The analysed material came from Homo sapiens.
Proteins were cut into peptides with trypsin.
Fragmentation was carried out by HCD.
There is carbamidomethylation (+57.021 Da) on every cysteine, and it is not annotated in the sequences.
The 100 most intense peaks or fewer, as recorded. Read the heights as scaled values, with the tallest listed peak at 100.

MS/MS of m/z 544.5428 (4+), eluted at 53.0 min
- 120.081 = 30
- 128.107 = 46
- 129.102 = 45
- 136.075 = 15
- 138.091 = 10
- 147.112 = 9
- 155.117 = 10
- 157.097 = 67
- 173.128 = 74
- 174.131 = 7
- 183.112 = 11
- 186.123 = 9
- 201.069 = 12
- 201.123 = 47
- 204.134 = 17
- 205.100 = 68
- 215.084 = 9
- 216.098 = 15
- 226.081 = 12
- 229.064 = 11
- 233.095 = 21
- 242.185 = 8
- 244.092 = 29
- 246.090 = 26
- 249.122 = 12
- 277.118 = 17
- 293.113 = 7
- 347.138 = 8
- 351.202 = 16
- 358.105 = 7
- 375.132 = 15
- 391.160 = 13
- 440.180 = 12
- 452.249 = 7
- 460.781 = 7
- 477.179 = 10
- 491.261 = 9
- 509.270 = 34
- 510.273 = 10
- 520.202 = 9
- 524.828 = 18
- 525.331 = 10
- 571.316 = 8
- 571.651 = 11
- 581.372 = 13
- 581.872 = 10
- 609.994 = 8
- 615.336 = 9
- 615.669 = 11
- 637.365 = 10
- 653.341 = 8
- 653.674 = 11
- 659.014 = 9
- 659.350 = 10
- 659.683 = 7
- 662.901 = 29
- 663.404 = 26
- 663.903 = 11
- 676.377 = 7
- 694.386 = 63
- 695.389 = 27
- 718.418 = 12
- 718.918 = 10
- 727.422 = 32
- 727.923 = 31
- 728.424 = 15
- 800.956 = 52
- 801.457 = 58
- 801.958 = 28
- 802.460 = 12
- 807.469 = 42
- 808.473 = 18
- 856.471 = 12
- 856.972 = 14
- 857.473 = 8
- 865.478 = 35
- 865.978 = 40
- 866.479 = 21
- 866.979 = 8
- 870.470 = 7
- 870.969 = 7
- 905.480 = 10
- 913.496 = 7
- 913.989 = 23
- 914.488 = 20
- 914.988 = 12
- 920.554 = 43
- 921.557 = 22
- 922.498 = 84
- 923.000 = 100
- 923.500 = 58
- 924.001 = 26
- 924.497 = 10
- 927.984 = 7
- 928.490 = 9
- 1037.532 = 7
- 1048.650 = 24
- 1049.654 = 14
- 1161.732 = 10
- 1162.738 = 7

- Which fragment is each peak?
  147.112 → y_1
204.134 → y_2
351.202 → y_3
452.249 → y_4
509.270 → y_5
637.365 → y_6
694.386 → y_7
807.469 → y_8
920.554 → y_9
460.781 → y_9 2+
1048.650 → y_10
524.828 → y_10 2+
1161.732 → y_11
581.372 → y_11 2+
662.901 → y_12 2+
727.422 → y_13 2+
800.956 → y_14 2+
865.478 → y_15 2+
922.498 → y_16 2+
615.336 → y_16 3+
659.014 → y_17 3+
201.123 → b_2
129.102 → y_1-H2O
186.123 → y_2-H2O
491.261 → y_5-H2O
676.377 → y_7-H2O
718.418 → y_13-H2O 2+
856.471 → y_15-H2O 2+
913.496 → y_16-H2O 2+
913.989 → y_16-NH3 2+
183.112 → b_2-H2O
173.128 → a_2
205.100 → TM-CO internal
215.084 → TM-H2O internal
216.098 → NE-CO internal
226.081 → NE-H2O internal
233.095 → TM internal
242.185 → LK internal
244.092 → NE internal
246.090 → MN internal
249.122 → TF internal
277.118 → EF internal
293.113 → EY internal
347.138 → TMN internal
375.132 → MNE internal
391.160 → NEF internal
440.180 → FEY internal
520.202 → NEFE internal
120.081 → imm. F
136.075 → imm. Y
174.131 → a_2 isotope
510.273 → y_5 isotope
525.331 → y_10 2+ isotope
581.872 → y_11 2+ isotope
615.669 → y_16 3+ isotope
659.350 → y_17 3+ isotope
659.683 → y_17 3+ 2nd isotope
663.404 → y_12 2+ isotope
663.903 → y_12 2+ 2nd isotope
695.389 → y_7 isotope
718.918 → y_13-H2O 2+ isotope
727.923 → y_13 2+ isotope
728.424 → y_13 2+ 2nd isotope
801.457 → y_14 2+ isotope
801.958 → y_14 2+ 2nd isotope
802.460 → y_14 2+ 3rd isotope
808.473 → y_8 isotope
856.972 → y_15-H2O 2+ isotope
857.473 → y_15-H2O 2+ 2nd isotope
865.978 → y_15 2+ isotope
866.479 → y_15 2+ 2nd isotope
866.979 → y_15 2+ 3rd isotope
914.488 → y_16-NH3 2+ isotope
914.988 → y_16-NH3 2+ 2nd isotope
921.557 → y_9 isotope
923.000 → y_16 2+ isotope
923.500 → y_16 2+ 2nd isotope
924.001 → y_16 2+ 3rd isotope
1049.654 → y_10 isotope
1162.738 → y_11 isotope

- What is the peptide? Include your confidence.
  VTMNEFEYLKLLGKGTFGK
Reliability: very strong
Runners-up: -

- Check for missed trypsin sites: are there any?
  After K10 and K14; 2 in total.

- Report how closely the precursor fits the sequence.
  The calculated value is m/z 544.5434, and the resulting error is -1.1 ppm.

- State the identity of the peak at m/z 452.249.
  The signal at m/z 452.249 is annotated y_4: the last 4 residues (TFGK), charge 1+.